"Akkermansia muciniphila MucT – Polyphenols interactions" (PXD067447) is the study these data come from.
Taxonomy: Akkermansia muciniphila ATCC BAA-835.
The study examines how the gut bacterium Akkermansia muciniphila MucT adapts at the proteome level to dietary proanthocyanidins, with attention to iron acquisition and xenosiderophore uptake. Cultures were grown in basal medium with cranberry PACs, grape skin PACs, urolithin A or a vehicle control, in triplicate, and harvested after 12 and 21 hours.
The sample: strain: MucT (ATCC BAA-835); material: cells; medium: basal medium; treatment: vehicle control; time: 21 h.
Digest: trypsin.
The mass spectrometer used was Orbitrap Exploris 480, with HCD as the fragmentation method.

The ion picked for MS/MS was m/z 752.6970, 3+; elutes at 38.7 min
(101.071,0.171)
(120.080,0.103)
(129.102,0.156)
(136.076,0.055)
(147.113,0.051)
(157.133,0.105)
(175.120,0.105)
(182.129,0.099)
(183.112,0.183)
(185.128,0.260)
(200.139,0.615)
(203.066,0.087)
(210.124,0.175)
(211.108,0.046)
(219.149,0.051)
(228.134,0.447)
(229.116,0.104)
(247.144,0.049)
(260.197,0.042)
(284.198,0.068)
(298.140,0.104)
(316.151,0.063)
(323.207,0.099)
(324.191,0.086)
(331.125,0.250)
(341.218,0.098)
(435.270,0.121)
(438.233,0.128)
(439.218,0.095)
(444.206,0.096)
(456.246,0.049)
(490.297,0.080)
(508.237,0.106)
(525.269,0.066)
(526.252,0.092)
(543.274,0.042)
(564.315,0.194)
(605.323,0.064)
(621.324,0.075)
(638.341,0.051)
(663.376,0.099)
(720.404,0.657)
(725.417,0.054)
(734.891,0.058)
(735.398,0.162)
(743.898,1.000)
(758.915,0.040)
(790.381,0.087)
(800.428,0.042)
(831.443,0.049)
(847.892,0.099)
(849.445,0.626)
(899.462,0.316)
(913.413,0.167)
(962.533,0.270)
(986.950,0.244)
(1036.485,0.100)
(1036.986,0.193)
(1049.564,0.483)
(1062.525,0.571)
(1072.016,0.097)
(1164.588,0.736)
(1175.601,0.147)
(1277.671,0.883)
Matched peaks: Imm-F at 120.080; y1-H2O at 129.102; y1 at 147.113; a2 at 157.133; b2 at 185.128; y2 at 260.197; b3 at 284.198; y14 2+ at 790.381; y15 2+ at 847.892; y16 2+ at 913.413; y17 2+ at 986.950; y18 2+ at 1036.485; y18 2+ 13C at 1036.986
Proposed sequence: IAVFMDAERMNDEAANAFLK - highly likely, 90%
Theoretical neutral mass: 2255.0715 Da; Precursor error: -1.0 ppm; Intensity explained: 14%; Bonds covered: 7 of 19; Protein match: DNA polymerase III delta' subunit (Amuc_0612, B2UPH2); Organism: Akkermansia muciniphila; Observed mass: 2255.069 Da; Order taken from the database: I1-A2, A7-F18